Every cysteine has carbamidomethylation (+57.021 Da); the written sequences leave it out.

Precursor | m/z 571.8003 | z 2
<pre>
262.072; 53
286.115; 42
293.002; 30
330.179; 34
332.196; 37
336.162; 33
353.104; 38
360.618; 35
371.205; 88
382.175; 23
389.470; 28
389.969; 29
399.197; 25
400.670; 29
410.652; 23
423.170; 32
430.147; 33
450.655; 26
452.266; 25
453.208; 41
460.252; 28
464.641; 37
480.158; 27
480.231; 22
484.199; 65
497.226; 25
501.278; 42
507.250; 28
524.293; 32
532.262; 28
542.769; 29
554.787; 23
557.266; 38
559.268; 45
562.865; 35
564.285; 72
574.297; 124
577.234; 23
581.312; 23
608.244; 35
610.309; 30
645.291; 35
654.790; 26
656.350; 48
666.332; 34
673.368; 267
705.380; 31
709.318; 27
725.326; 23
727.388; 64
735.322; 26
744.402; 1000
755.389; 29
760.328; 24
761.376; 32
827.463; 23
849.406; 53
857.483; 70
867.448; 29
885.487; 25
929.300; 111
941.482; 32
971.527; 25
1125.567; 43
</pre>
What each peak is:
y4	332.196
y5 +Q	460.252
y6 +N	574.297
y7 +V	673.368
y8 +A	744.402
y9 +I	857.483
y10 +N	971.527
b3 +GNN	286.115
b4 +I	399.197
y6-17	557.266
b4-17	382.175
b5-17	453.208
b7-17	666.332
a4	371.205
Interpretation: GNNIAVNQAGGK
Assignment confidence: 99%
Alternatives: none in contention
PTMs: none
Mass error: +1.8 ppm
Explained intensity: 51%
Bond coverage: 7 of 11
Protein: Glycosyltransferase, GT2 family (SAMN05444388_102570, A0A1M5JJU8)
Precursor neutral mass: 1141.586 Da

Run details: The biological source of the sample is Flavobacterium johnsoniae. Digestion enzyme: trypsin. The mass spectrometer used for acquisition was timsTOF Pro.